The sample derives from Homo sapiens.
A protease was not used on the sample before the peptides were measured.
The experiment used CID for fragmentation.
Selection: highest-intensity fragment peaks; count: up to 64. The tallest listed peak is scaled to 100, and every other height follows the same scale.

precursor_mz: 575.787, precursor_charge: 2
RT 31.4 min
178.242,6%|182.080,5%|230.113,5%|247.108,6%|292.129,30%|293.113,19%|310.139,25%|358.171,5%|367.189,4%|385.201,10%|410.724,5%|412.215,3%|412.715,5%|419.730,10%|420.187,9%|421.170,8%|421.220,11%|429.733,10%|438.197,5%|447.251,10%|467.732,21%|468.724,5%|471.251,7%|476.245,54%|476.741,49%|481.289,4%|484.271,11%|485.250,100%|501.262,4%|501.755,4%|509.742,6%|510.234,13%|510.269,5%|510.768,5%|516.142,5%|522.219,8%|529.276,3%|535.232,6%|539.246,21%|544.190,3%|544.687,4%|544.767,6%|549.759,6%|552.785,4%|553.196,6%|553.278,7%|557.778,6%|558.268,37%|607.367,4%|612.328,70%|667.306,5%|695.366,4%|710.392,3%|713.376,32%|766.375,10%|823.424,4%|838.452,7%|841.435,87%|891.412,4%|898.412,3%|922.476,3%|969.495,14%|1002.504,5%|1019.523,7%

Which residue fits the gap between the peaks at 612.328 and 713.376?
A difference of 101.048 is observed; it matches threonine (T), residue mass 101.048.

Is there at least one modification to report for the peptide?
Nope.

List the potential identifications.
MPRVQTQQY
Certainty: 0.99
Next best: none close

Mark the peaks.
- y(1), 182.08
- y(2), 310.14
- y(3), 438.20
- y(4), 539.25
- y(5), 667.31
- y(6), 766.38
- y(7), 922.48
- y(8), 1019.52
- y(8)++, 510.27
- b(3), 385.20
- b(4), 484.27
- b(5), 612.33
- b(6), 713.38
- b(7), 841.44
- b(7)++, 421.22
- b(8), 969.50
- b(8)++, 485.25
- y(2)-H2O, 292.13
- y(2)-NH3, 293.11
- y(3)-H2O, 420.19
- y(3)-NH3, 421.17
- y(4)-NH3, 522.22
- y(8)-NH3, 1002.50
- y(8)-H2O++, 501.26
- y(8)-NH3++, 501.76
- b(3)-H2O, 367.19
- b(6)-H2O, 695.37
- b(7)-H2O, 823.42
- b(7)-H2O++, 412.22
- b(8)-H2O++, 476.25
- b(8)-NH3++, 476.74
- internal QT, 230.11
- internal QTQ, 358.17
- internal PRVQ, 481.29
- internal PRVQTQ, 710.39
- y(8)++ M+1, 510.77

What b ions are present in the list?
b3, b4, b5, b6, b7 and b8.

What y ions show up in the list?
y1, y2, y3, y4, y5, y6, y7 and y8.

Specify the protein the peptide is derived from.
Protein transport protein Sec31A (SEC31A, O94979), residues 823 to 831.

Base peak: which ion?
The ion b(8)++ accounts for m/z 485.250: the first 8 residues (MPRVQTQQ), charge 2+.